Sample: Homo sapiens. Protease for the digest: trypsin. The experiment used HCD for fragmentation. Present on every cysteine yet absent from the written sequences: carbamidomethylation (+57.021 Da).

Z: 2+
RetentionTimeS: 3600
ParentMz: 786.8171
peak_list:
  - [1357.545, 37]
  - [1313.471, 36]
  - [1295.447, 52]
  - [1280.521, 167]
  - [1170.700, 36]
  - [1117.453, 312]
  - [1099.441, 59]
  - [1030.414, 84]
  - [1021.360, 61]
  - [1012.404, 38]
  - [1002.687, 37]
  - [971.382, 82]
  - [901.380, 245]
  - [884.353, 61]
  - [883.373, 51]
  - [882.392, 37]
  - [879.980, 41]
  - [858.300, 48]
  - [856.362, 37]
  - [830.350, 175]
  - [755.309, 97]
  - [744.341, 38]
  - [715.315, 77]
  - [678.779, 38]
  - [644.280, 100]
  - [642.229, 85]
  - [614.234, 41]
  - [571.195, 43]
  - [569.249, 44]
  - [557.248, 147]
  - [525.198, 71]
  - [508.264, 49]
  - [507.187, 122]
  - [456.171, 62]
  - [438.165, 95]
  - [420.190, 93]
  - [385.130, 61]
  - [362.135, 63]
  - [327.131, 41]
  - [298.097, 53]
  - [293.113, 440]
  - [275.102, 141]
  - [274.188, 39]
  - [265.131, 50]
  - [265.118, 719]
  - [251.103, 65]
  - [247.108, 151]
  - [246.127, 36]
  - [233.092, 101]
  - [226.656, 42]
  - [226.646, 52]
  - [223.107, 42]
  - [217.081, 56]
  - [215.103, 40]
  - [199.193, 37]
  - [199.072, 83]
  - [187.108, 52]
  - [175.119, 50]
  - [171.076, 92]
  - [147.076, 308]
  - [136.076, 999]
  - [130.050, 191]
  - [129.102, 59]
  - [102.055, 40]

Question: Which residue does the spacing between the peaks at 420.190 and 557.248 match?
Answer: The distance between the peaks is 137.058, which fits the residue mass of histidine (H), 137.059.

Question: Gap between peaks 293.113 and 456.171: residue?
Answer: The observed gap, 163.058, agrees with the residue mass of tyrosine (Y), 163.063.

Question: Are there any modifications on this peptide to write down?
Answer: None.

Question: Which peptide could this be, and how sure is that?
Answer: EYYSEADASHCIQ
Confidence: confident

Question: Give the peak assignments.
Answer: 147.076 y1, 420.190 y3, 557.248 y4, 644.280 y5, 715.315 y6, 830.350 y7, 901.380 y8, 1030.414 y9, 1117.453 y10, 1280.521 y11, 293.113 b2, 456.171 b3, 858.300 b7, 1313.471 b11, 130.050 y1-NH3, 883.373 y8-H2O, 884.353 y8-NH3, 1012.404 y9-H2O, 1099.441 y10-H2O, 275.102 b2-H2O, 438.165 b3-H2O, 525.198 b4-H2O, 1295.447 b11-H2O, 102.055 a1, 265.118 a2, 199.072 internal SE-H2O, 217.081 internal SE, 223.107 internal YS-CO, 233.092 internal YS-H2O, 251.103 internal YS, 298.097 internal HC, 327.131 internal YY, 385.130 internal SHC, 136.076 imm(Y)

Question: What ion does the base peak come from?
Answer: The ion observed at m/z 136.076 is imm(Y). It represents the immonium ion of tyrosine.

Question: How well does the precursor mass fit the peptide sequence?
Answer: Using the theoretical m/z of 786.8172, one obtains an error of -0.1 ppm.